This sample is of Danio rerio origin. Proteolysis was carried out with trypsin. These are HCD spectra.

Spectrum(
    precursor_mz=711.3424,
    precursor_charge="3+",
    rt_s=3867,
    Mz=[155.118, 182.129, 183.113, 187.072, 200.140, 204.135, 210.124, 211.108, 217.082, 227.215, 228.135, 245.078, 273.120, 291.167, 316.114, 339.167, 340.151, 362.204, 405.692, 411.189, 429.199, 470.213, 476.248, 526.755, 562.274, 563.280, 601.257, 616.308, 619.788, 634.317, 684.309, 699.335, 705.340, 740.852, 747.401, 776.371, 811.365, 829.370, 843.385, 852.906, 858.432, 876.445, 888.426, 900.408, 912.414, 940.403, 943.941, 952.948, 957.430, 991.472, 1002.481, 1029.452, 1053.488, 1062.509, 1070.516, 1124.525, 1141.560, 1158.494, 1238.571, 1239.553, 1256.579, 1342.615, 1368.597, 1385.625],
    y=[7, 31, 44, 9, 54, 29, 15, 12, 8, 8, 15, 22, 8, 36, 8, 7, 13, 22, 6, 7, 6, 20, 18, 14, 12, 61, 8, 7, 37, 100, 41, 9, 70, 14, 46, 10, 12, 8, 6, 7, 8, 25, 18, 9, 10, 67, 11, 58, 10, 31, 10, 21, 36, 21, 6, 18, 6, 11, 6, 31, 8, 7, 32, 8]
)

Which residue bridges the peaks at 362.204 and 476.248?
Gap: 114.044 | Match: asparagine (N) | Residue mass: 114.043

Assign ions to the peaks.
{"int(AD)": 187.07, "a2": 200.14, "y2": 204.14, "b2-H2O": 210.12, "b2-NH3": 211.11, "int(DE-CO)": 217.08, "b2": 228.14, "int(DE)": 245.08, "int(ASN)": 273.12, "y3": 291.17, "int(ADE)": 316.11, "b3-H2O": 339.17, "b3-NH3": 340.15, "y4": 362.20, "b7-H2O^2": 405.69, "b4-NH3": 411.19, "int(VEAE)": 429.20, "b8-H2O^2": 470.21, "y5": 476.25, "b9-H2O^2": 526.76, "b10-H2O^2": 562.27, "y6": 563.28, "y7-H2O": 616.31, "b11-H2O^2": 619.79, "y7": 634.32, "b12-H2O^2": 684.31, "precursor-H2O^3": 705.34, "b13-H2O^2": 740.85, "y8": 747.40, "b14-H2O^2": 776.37, "b7-NH3": 811.37, "y16^2": 852.91, "y9-H2O": 858.43, "y9": 876.45, "y17^2": 888.43, "b8-NH3": 940.40, "y18-H2O^2": 943.94, "y18^2": 952.95, "b8": 957.43, "y10": 991.47, "y19^2": 1002.48, "b9-NH3": 1053.49, "y11": 1062.51, "b9": 1070.52, "b10-NH3": 1124.53, "b10": 1141.56, "b11-H2O": 1238.57, "b11-NH3": 1239.55, "b11": 1256.58, "b12-NH3": 1368.60, "b12": 1385.63}

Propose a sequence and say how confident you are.
QVEAERDELADELASNASGK
Probability correct: 99%
Not ruled out: none

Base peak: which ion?
The peak at m/z 634.317 belongs to y7, i.e. the last 7 residues (ASNASGK), charge 1+.

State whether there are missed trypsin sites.
1; cleavage was missed after R6.

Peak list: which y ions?
y2, y3, y4, y5, y6, y7, y8, y9, y10, y11, y16, y17, y18 and y19.

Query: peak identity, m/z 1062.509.
Peak m/z 1062.509 -> y11: the last 11 residues (ADELASNASGK), charge 1+.